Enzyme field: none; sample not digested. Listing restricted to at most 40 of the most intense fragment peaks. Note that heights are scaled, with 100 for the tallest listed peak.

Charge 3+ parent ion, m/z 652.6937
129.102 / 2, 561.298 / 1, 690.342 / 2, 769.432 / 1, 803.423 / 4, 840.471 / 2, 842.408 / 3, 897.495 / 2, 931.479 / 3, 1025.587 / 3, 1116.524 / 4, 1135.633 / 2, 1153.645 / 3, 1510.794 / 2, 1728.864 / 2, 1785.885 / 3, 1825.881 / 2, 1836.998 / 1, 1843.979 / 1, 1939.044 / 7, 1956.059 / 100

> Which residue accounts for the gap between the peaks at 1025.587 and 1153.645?
Observed 128.058, residue mass 128.059, matched to glutamine (Q).

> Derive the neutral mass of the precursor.
It comes to 1955.059 Da, via (m/z − 1.00728) × 3.

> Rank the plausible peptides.
1. [-17.0265]-QQRLIFAGKQLEDGRTL (99%)

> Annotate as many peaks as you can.
y5 561.298; y6 690.342; y7 803.423; y8 931.479; b6 769.432; b7 840.471; b8 897.495; b9 1025.587; b10 1153.645; b13 1510.794; b10-18 1135.633; parent 1956.059

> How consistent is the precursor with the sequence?
Compared with the calculated m/z (652.6936), the error amounts to +0.2 ppm.

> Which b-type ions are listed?
b6, b7, b8, b9, b10 and b13.